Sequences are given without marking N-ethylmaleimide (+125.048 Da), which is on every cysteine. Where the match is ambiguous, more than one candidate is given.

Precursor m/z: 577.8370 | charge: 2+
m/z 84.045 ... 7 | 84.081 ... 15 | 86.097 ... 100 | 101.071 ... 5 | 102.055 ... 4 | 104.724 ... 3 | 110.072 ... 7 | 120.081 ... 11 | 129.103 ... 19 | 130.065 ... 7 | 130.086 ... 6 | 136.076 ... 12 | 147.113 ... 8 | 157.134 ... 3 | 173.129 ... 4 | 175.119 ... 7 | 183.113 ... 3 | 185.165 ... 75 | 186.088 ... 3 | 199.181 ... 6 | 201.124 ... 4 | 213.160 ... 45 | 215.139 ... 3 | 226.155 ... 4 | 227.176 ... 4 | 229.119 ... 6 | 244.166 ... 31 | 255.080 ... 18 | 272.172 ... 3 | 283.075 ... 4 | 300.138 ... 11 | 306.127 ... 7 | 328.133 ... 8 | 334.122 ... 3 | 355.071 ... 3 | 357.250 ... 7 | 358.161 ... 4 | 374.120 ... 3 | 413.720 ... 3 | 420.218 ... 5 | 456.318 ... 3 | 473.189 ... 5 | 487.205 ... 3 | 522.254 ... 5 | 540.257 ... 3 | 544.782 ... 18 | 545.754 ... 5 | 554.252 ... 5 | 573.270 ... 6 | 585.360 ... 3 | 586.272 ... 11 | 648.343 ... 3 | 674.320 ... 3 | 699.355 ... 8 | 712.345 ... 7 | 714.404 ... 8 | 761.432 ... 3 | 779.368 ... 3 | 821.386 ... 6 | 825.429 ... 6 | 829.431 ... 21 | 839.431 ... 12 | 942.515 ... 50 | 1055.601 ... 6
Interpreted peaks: y1 +K = 147.113, y2 +P = 244.166, y3 +L = 357.250, y4 +V = 456.318, y5 +E = 585.360, y6 +E = 714.404, y7 +D = 829.431, y8 +L = 942.515, y9 +L = 1055.601, b2 +VL = 213.160, b6 = 699.355, y1-18 = 129.103, y1-17 = 130.086, y2-18 = 226.155, a2 = 185.165, internal LL-28 = 199.181, internal LD-28 = 201.124, internal LL = 227.176, internal LD = 229.119, internal LDE = 358.161, internal DEE = 374.120, internal DEEV = 473.189, internal LDEE = 487.205, Imm-E-18 = 84.045, Imm-K-17 = 84.081, Imm-L/I = 86.097, Imm-E = 102.055
Rank 1: VLLDEEVLPK
Estimated probability: 0.99
Not ruled out: none
PTMs: none
Elemental formula: C53H91N11O17
Precursor error: +0.0 ppm
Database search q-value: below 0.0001
Order not fixed by the main ion series: none

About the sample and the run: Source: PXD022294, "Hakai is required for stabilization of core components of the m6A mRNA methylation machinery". The sample derives from Drosophila melanogaster. Sample conditions: strain: S2R+; material: cells; genotype: control knockdown (lacZ dsRNA). The protease used was trypsin. Instrument and fragmentation method: Q Exactive Plus, HCD.